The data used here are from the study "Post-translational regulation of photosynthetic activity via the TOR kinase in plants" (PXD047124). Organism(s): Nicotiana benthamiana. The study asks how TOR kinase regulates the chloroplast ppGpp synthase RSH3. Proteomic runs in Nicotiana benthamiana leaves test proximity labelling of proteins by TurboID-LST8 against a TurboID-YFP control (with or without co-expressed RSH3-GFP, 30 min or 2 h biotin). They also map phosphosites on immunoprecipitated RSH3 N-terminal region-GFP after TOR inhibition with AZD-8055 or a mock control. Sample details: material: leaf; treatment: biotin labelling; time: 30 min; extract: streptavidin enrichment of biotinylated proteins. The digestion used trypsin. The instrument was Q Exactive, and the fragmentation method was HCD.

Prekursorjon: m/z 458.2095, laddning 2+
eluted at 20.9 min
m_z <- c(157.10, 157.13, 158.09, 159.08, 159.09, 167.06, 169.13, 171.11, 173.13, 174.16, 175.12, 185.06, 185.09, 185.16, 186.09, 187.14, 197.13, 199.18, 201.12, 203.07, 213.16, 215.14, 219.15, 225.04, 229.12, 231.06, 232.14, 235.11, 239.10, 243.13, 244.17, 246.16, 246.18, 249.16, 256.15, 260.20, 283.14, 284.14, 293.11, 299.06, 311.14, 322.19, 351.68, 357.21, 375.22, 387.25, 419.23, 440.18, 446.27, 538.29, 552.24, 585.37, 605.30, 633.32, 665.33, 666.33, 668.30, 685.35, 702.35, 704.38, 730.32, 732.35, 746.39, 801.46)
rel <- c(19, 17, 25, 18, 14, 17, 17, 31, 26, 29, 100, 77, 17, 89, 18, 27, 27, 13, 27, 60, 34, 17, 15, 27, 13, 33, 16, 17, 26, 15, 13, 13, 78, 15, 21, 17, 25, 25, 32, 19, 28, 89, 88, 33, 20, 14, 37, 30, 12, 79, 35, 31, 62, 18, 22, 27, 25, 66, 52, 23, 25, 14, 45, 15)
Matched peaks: 246.18 [y2] | 375.22 [y3] | 538.29 [y4] | 685.35 [y5] | 231.06 [b2] | 357.21 [y3-H2O] | 203.07 [a2]
Assignment: DDFYEVK
Certainty: strong
PTMs: none | Formula: C42H58N8O15 | Share of listed intensity explained: 18% | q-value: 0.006 | Precursor neutral mass: 914.404 Da | Order not fixed by the main ion series: V6-K7